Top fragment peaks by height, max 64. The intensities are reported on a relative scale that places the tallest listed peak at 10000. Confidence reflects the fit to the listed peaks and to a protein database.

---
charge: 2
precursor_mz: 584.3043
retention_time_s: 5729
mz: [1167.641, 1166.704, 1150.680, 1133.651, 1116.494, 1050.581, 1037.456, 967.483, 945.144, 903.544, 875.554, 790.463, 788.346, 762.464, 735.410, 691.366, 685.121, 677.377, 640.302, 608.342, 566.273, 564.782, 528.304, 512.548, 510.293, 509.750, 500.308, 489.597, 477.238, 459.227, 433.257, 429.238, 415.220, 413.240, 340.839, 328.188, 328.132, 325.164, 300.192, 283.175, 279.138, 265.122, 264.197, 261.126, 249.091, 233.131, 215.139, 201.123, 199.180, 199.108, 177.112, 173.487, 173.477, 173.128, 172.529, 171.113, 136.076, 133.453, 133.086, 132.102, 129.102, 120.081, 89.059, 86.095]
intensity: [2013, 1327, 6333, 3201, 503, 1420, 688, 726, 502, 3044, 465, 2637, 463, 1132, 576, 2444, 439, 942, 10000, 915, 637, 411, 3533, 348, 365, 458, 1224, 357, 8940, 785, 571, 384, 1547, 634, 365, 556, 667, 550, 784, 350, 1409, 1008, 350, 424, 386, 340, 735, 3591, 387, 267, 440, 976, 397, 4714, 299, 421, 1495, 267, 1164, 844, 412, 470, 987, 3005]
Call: SLVDIYPTM(ox)L (firm, 99%)
PTMs: oxidation on M9 | Theoretical neutral mass: 1166.5893 Da | Backbone bonds with an ion: 7 of 9 | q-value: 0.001 | Protein match: Arylsulfatase K (ARSK, Q6UWY0) | Neutral mass: 1166.594 Da
Peak labels: 86.095 = immonium L/I, 132.102 = y1, 136.076 = immonium Y, 171.113 = int PT-CO, 173.128 = a2, 199.108 = int PT, 201.123 = b2, 215.139 = y2-CH4SO, 249.091 = int TM(ox), 261.126 = y2-H2O, 279.138 = y2, 300.192 = b3, 328.188 = int LVD, 413.240 = y4-CH4SO, 415.220 = b4, 459.227 = y4-H2O, 477.238 = y4, 500.308 = a5, 510.293 = b5-H2O, 528.304 = b5, 640.302 = y5, 691.366 = b6, 967.483 = y8
Probably co-isolated: RIYPFLLM(ox)V, 2+, precursor 584.33. Ions: 265.122 = y2, 433.257 = b3, 677.377 = b5, 735.410 = y6, 790.463 = b6, 903.544 = b7, 1050.581 = b8

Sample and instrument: The sample analysed here came from Homo sapiens. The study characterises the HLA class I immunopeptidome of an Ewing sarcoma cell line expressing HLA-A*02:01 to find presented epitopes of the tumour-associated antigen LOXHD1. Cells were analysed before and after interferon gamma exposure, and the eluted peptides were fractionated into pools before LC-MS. Sample conditions: run type: fraction series; strain: SK-N-MC expressing HLA-A*02:01; material: cells; health: Ewing sarcoma; treatment: untreated; extract: HLA class I peptides (bb7.2 immunoprecipitation); fraction: 7. Measurement was carried out with no protease digestion. The measurements were made on Orbitrap Fusion.